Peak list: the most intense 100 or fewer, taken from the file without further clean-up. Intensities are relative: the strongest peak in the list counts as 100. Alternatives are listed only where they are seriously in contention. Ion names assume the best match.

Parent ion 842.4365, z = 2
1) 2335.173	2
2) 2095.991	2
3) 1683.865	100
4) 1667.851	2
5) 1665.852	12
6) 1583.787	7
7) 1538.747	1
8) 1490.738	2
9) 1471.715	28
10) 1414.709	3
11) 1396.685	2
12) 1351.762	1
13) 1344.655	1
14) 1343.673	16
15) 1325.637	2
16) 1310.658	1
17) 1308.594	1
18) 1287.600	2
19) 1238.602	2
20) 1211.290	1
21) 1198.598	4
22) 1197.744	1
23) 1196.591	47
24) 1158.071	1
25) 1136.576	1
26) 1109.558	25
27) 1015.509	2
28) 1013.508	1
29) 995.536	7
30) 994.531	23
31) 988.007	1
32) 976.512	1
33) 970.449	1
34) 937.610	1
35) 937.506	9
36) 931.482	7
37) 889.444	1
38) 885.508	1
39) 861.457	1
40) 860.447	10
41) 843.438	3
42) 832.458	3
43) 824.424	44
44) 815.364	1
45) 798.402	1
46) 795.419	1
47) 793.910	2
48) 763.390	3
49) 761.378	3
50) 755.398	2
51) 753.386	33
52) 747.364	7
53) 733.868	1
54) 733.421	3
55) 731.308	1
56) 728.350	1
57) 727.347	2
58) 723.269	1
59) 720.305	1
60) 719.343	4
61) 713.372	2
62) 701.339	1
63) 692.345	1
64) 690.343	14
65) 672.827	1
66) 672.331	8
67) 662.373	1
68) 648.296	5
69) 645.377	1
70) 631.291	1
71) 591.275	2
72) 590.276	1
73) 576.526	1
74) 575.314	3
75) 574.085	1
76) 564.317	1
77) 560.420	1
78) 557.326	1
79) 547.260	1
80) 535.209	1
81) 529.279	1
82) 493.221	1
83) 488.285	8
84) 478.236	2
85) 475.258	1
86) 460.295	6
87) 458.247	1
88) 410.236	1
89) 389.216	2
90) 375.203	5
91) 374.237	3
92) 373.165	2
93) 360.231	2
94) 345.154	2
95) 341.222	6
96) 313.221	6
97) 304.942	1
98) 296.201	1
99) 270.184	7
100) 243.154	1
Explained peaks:
mz,ion
1196.591,b(11)
1109.558,b(10)
994.531,b(9)
690.343,y(6)
488.285,y(4)
672.331,y(6)-H2O
270.184,b(3)
995.536,b(9) isotope
575.314,y(5)
1414.709,y(12)
755.398,b(14)++
1325.637,b(12)
1396.685,b(13)
1308.594,b(12)-NH3
976.512,b(9)-H2O
Putative peptide: GVLHQ(+0.98)VM(+15.99)VLDSEALR (prob. 0.85)
Modified residues: deamidation on Q5 and oxidation on M7
Molecular formula: C72H122N20O24S
Error: -4.6 ppm
Explained intensity: 27%
Backbone bonds with an ion: 7 of 14
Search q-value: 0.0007
Protein match: DnaJ homolog subfamily C member 11 (DNAJC11, Q9NVH1)
Position in protein: 533-547
Measured neutral mass: 1682.858 Da
Order taken from the database: G1-L3, H4-L9

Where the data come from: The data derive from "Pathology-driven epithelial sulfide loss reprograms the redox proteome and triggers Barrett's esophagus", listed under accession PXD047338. Species sampled: Homo sapiens. Recorded for this sample: material: esophageal biopsy. The digestion used trypsin. Mass spectrometer: timsTOF Pro 2.